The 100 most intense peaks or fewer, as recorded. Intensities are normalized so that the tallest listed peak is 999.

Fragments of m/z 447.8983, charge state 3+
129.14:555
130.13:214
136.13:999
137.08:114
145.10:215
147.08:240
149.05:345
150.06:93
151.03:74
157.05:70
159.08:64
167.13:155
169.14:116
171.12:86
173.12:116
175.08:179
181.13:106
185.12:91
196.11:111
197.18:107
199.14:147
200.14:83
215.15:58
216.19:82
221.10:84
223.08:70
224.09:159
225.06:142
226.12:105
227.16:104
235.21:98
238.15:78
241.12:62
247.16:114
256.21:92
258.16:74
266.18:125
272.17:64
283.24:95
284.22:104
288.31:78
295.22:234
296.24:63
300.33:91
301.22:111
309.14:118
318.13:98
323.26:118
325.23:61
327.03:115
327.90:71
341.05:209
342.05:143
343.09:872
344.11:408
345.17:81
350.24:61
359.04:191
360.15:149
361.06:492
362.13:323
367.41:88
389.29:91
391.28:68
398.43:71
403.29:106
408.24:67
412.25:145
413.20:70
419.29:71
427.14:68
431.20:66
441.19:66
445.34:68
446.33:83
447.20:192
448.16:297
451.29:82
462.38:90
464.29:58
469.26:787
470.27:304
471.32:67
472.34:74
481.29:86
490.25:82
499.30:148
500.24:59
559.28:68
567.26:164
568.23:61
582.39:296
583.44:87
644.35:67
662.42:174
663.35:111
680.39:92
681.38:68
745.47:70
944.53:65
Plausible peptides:
#1 TAKPTYLGS[+79.9663]PVK (99%)
PTMs: phosphorylation on S9 | Theoretical neutral mass: 1340.6741 Da | Precursor error: -0.8 ppm | Explained intensity: 40% | Cleavages seen: 8 of 11 | From protein: MAP7 domain-containing protein 2 (Map7d2, A2AG50) | Protein's organism: Mus musculus | Stretches of unproven order: T1-A2, G8-S9, P10-V11
Interpreted peaks: y1-H2O = 129.14; imm(Y) = 136.13; a2 = 145.10; y1 = 147.08; b2 = 173.12; y5++ or b3-NH3 = 284.22; b3 = 301.22; y3-H2O = 325.23; y3 = 343.09; y4-H3PO4 = 412.25; b9-H3PO4++ = 451.29; y5-H3PO4 = 469.26; y5-H3PO4 isotope = 470.27; y9-H3PO4++ = 472.34; b5-H2O = 481.29; b5 = 499.30; y5 = 567.26; y5 isotope = 568.23; y6-H3PO4 = 582.39; y6-H3PO4 isotope = 583.44; b6-H2O = 644.35; b6 = 662.42; y6 = 680.39; y7-H3PO4 = 745.47; y8 = 944.53

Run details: Sample species: Mus musculus. Mass spectrometer used: Orbitrap Fusion Lumos. MS2 resolution: low (0.5 m/z tolerance).